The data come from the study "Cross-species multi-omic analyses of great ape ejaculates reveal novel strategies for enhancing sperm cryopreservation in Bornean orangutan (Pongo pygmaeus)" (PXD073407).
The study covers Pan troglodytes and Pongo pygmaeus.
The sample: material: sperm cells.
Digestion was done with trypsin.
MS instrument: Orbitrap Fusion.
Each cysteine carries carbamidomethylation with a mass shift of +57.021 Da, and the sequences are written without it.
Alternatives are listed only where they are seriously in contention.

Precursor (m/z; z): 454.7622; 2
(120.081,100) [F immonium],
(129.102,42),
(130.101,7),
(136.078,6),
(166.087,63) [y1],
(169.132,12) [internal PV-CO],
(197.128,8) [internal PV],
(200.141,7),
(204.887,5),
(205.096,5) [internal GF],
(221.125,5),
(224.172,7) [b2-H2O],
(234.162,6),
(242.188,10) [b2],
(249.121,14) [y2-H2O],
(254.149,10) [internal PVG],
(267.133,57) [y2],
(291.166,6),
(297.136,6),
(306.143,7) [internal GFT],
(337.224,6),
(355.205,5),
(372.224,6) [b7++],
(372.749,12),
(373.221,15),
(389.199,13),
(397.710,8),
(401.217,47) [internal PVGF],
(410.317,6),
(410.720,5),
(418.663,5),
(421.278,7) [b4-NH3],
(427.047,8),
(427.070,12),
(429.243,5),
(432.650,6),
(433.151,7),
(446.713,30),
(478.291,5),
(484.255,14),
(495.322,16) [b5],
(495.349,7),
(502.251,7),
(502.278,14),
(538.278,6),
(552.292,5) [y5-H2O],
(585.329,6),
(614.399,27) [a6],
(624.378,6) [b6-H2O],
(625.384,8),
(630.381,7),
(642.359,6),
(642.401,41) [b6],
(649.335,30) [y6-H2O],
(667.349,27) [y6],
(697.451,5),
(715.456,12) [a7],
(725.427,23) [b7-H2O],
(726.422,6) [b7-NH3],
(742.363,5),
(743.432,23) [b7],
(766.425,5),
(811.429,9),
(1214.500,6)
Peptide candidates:
- KLPVGFTF - good, 90%
Modified residues: none | Formula: C46H69N9O10 | Precursor error: -7.6 ppm | Share of listed intensity explained: 63% | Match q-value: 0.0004 | Measured neutral mass: 907.510 Da